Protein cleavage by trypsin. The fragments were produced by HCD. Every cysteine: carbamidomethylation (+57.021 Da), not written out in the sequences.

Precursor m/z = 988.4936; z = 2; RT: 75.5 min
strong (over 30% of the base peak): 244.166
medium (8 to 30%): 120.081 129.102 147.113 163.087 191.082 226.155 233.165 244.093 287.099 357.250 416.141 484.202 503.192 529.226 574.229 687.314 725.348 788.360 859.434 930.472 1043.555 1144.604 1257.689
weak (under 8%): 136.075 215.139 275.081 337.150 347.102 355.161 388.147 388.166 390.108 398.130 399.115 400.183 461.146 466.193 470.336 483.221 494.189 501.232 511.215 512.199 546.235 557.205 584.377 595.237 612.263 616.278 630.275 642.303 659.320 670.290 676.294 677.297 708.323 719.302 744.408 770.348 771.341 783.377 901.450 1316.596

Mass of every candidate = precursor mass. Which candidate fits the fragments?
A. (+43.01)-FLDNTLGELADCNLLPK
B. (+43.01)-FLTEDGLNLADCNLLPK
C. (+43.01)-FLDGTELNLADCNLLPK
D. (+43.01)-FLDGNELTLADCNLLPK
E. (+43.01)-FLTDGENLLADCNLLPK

Best fit: D
Matching the b and y ions to the spectrum gives 10 for A, 10 for B, 10 for C, 13 for D and 10 for E.

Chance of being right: 99%
What each peak is:
120.08: immonium F
129.10: y1-H2O
147.11: y1
163.09: a1
191.08: b1
215.14: int(LT)
226.16: y2-H2O
244.09: int(NE)
244.17: y2
275.08: int(CN)
287.10: int(DGN)
347.10: int(ADC)
357.25: y3
388.17: int(CNL)
390.11: int(DCN)
400.18: int(LDGN)
416.14: int(DGNE)
461.15: int(ADCN)
470.34: y4
503.19: int(DCNL)
584.38: y5
719.30: b6
744.41: y6
859.43: y7
930.47: y8
1043.56: y9
1144.60: y10
1257.69: y11